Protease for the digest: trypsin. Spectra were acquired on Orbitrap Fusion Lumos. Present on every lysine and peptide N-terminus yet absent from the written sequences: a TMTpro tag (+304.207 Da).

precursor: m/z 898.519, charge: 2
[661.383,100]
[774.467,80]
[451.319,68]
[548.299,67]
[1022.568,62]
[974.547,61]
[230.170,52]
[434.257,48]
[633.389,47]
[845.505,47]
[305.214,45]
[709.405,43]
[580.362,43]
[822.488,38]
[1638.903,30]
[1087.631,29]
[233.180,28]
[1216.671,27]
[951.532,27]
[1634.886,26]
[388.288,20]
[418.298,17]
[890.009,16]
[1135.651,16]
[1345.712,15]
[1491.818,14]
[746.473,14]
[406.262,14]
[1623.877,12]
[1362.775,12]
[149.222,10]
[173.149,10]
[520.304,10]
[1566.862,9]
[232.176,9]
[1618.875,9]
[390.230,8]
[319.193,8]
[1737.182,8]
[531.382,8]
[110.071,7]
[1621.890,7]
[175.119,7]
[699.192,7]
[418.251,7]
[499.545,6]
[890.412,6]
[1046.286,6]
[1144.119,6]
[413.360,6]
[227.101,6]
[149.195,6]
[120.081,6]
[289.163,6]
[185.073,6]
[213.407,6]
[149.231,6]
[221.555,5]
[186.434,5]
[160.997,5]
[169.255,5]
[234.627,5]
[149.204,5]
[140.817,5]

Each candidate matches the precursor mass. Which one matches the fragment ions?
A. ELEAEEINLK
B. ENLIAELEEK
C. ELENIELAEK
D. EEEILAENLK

B.

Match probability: 99%
Peak annotations:
305.214	intact tag
406.262	a1
434.257	b1
451.319	y1
520.304	a2
548.299	b2
580.362	y2
633.389	a3
661.383	b3
709.405	y3
746.473	a4
774.467	b4
822.488	y4
845.505	b5
890.009	p-NH3++
951.532	y5
974.547	b6
1022.568	y6
1087.631	b7
1135.651	y7
1216.671	b8
1345.712	b9
1362.775	y9